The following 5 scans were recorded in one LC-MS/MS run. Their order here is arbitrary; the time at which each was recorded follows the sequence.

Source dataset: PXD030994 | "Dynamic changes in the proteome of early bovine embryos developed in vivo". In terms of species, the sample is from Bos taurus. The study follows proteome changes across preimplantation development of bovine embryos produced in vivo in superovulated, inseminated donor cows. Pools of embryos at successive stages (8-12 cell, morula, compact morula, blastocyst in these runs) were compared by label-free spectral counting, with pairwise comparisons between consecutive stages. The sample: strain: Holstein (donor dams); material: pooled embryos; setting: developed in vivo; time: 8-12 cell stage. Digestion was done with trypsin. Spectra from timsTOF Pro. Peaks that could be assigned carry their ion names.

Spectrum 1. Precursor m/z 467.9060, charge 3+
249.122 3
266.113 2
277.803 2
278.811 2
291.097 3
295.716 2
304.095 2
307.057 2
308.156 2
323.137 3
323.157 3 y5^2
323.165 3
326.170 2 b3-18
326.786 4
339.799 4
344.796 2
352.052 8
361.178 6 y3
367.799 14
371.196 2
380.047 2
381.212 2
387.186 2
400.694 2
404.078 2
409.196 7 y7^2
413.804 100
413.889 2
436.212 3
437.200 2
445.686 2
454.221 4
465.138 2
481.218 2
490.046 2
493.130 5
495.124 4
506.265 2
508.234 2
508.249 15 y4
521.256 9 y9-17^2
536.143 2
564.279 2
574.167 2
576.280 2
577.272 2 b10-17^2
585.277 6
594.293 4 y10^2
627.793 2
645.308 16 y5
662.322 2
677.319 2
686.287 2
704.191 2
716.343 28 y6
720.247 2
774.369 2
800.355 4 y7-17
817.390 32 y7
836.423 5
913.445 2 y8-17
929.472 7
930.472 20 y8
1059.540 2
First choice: TLEQITAHFEGR - 99%
RT (min): 46.1

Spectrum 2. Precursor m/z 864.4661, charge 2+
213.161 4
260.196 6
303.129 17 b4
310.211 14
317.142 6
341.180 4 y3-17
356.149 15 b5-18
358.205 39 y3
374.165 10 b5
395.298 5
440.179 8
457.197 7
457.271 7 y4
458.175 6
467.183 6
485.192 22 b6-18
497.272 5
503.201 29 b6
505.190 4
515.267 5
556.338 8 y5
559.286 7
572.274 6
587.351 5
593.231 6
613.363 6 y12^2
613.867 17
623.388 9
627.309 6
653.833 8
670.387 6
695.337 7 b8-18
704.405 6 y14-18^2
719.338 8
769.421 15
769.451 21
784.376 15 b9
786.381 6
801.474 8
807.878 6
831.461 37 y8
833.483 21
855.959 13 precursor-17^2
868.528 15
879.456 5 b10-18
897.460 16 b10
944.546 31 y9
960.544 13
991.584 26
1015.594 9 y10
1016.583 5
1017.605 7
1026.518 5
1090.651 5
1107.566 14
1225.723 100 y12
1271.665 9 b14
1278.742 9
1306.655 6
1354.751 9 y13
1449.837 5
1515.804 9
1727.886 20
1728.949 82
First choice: SAGSAEPLALGAFVVPNK - 99%
RT (min): 75.9

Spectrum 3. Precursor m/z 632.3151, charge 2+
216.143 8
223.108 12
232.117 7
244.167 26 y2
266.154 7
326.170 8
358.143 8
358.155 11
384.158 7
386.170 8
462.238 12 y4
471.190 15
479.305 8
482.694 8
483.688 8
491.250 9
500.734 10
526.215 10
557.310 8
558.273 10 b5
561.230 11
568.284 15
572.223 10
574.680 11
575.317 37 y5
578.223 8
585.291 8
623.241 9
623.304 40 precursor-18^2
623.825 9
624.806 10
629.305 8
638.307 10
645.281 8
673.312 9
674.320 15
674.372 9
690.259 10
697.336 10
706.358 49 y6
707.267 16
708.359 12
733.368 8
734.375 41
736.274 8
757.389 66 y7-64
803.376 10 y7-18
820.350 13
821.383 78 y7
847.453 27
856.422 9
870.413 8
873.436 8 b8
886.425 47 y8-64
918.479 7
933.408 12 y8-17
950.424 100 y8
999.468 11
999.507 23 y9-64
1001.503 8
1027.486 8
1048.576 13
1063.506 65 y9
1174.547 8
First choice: TVIEDMLAM[Oxidation]PK - 99%
RT (min): 59.3

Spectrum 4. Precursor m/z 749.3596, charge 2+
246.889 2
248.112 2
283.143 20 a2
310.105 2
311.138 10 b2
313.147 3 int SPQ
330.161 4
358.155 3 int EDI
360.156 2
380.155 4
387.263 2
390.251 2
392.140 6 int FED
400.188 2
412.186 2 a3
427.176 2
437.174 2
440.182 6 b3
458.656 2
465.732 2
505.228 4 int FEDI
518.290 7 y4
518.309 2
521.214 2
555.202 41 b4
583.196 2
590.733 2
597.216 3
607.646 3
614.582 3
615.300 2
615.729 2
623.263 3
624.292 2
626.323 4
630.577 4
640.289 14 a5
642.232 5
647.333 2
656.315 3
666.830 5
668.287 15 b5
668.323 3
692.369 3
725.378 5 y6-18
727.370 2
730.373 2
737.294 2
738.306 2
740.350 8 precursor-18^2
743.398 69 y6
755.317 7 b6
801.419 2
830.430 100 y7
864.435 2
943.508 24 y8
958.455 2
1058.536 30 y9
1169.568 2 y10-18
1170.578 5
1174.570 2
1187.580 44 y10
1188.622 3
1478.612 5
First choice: YFEDISPQELTR - 99%
RT (min): 62.3

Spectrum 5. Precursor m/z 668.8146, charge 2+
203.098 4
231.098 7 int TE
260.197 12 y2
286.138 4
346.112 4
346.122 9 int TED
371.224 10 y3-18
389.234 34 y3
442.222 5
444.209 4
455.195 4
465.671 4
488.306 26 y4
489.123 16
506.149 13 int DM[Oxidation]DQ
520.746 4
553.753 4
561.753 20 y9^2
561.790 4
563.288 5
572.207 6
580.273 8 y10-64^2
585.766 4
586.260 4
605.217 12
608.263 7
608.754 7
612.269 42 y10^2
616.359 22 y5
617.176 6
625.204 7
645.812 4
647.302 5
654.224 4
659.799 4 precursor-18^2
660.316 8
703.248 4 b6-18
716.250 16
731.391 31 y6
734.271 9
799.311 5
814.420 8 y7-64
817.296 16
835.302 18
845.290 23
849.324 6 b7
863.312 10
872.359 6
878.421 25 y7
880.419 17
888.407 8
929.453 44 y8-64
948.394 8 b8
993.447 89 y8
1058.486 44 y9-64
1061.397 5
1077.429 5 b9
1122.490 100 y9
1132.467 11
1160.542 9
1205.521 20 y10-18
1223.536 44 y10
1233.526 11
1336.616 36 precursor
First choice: ITEDM[Oxidation]DQVELK - 99%
RT (min): 28.2